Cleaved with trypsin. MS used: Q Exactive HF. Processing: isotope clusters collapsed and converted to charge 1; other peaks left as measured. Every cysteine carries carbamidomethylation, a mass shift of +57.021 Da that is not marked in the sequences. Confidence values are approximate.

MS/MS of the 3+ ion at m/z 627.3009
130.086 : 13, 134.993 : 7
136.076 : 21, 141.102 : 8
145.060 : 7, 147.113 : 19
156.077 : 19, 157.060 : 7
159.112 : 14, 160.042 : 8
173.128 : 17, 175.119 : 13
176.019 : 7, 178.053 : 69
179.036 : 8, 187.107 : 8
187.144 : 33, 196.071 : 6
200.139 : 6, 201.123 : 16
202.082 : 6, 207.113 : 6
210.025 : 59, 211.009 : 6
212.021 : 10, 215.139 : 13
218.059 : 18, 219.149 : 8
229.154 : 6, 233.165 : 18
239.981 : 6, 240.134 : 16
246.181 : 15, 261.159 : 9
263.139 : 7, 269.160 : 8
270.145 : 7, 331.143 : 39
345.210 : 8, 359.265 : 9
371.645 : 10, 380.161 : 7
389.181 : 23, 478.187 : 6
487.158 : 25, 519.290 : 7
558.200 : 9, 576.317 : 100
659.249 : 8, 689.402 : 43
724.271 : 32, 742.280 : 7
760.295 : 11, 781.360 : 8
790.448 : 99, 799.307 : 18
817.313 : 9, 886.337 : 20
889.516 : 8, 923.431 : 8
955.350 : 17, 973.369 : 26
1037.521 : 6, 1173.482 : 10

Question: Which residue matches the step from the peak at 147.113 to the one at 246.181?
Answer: The residue mass of valine (V) is 99.068, which matches the gap of 99.068.

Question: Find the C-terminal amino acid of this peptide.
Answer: Lysine [K].

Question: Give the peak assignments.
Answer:
ion	m/z
y1 +K	147.113
y2 +V	246.181
y3 +L	359.265
y4 +C	519.290
y5 +G	576.317
y6 +L	689.402
y7 +T	790.448
y8 +V	889.516
b6	558.200
b7 +T	659.249
b8 +T	760.295
b9 +G	817.313
y1-NH3	130.086
y2-NH3	229.154
b8-H2O	742.280
b9-H2O	799.307
b10-H2O	886.337
b11-H2O	973.369
b13-H2O	1173.482
a2	141.102
internal GS	145.060
internal SV-CO	159.112
internal VT-CO	173.128
internal SV	187.107
internal TL-CO	187.144
internal VT	201.123
internal TL	215.139
internal GC	218.059
internal LGC	331.143
internal PGCGD	487.158

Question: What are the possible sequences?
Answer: {"APGCGDTTGSSVTLGCLVK": 0.99}

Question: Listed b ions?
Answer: b6, b7, b8 and b9.

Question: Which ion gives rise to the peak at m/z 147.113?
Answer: The peak at m/z 147.113 comes from y1, that is, the last residue (K), charge 1+.

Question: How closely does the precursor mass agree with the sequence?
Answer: The theoretical m/z is 627.3011, which gives an error of -0.4 ppm.